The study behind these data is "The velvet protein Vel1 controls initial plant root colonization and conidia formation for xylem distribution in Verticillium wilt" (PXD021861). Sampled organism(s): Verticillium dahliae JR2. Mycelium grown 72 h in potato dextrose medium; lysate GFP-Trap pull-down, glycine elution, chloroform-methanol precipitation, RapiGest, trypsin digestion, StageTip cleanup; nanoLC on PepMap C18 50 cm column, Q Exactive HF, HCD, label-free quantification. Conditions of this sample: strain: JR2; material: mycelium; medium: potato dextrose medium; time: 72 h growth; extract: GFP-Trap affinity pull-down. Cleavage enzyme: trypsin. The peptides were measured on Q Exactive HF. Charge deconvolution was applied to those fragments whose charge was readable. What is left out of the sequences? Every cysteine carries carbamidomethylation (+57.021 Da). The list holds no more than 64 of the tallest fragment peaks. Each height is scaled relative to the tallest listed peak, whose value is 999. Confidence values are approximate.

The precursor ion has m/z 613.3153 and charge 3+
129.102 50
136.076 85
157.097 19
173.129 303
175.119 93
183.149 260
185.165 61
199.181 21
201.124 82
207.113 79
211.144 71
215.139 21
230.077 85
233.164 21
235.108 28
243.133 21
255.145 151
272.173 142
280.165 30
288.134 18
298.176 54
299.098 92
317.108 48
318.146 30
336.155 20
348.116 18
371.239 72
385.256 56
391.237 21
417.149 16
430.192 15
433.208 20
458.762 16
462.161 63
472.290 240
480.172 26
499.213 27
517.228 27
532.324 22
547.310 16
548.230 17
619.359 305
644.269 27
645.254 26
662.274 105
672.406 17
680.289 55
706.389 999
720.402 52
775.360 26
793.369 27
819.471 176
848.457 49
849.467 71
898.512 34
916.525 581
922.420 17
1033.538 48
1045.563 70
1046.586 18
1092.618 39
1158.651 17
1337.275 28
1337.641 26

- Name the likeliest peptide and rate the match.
  * TVNDSYIEPISFTVPR (0.99)

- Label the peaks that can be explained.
  - Imm-Y, 136.076
- a2, 173.129
- y1, 175.119
- PI-CO internal, 183.149
- b2, 201.124
- SF-CO internal, 207.113
- PI internal, 211.144
- IE-CO internal, 215.139
- ND internal, 230.077
- SF internal, 235.108
- IE internal, 243.133
- y2-NH3, 255.145
- y2, 272.173
- PIS-H2O internal, 280.165
- PIS internal, 298.176
- NDS-H2O internal, 299.098
- NDS internal, 317.108
- SFT-H2O internal, 318.146
- SFT internal, 336.155
- y3, 371.239
- b4, 430.192
- y8 2+, 458.762
- y4, 472.290
- NDSY internal, 480.172
- b5-H2O, 499.213
- b5, 517.228
- y5, 619.359
- b6-H2O, 662.274
- b6, 680.289
- y6, 706.389
- b7-H2O, 775.360
- b7, 793.369
- y7, 819.471
- y8-H2O, 898.512
- y8, 916.525
- b8, 922.420
- y9, 1045.563
- y10, 1158.651